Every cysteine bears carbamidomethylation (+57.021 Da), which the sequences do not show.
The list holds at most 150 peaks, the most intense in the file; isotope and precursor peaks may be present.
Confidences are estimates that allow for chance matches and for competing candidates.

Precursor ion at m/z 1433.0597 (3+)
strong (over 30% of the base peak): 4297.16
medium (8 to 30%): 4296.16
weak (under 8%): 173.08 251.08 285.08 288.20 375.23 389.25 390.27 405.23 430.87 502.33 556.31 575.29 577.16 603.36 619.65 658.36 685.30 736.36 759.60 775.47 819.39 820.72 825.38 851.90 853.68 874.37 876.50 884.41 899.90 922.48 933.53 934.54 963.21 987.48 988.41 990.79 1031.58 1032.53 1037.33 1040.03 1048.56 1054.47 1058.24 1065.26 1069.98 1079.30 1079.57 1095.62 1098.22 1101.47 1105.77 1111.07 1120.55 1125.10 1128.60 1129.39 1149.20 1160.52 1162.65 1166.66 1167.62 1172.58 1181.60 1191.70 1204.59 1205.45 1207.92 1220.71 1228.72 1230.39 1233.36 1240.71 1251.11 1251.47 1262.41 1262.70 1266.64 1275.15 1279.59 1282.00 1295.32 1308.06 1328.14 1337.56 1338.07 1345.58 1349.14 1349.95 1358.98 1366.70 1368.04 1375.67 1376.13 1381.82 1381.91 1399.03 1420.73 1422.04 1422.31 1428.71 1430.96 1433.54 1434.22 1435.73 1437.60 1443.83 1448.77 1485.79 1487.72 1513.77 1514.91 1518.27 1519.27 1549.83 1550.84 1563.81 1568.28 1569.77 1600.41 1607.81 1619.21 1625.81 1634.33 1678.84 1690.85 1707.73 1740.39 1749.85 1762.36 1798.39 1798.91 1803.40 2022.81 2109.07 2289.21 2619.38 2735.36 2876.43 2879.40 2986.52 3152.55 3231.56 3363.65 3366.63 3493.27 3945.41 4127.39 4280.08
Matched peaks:
mz,ion
288.20,y2
389.25,y3
502.33,y4
556.31,b5
775.47,y7
876.50,y8
933.53,y9
934.54,y9 isotope
1032.53,b9
1048.56,y10
1111.07,y21 2+
1128.60,b10-NH3
1262.70,y12
1420.73,b12
1448.77,y13
1518.27,b28 2+
1563.81,y14
1568.28,y30-NH3 2+
1678.84,y15
1740.39,y33 2+
1749.85,y16
1803.40,b34-H2O 2+
2619.38,b25
3152.55,y30
3231.56,b30-H2O
4297.16,prec
Peptide call: VTNQIFDTLIQFKPGTSGELTSGLADDWTLDGTTATLTLR
Chance of being right: 60%
Competing matches: none of these - 40%
Observed mass: 4296.157 Da

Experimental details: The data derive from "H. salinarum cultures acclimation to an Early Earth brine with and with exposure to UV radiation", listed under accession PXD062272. Sample: Halobacterium salinarum NRC-1. The study tests whether acclimation of Halobacterium salinarum to Early Earth and Mars analogue brines changes cell envelope composition and affects how well envelope proteins survive UV irradiation in brine. Cell envelope extracts from control and brine-acclimated cultures were incubated in a chaotropic brine (E2), with or without UV exposure, and their proteins were profiled by LC-MS/MS. Conditions of this sample: strain: NRC-1; material: cell envelope extract; extract: cell envelope proteins, tryptic digest. Enzyme: trypsin. The experiment used maXis as its mass spectrometer.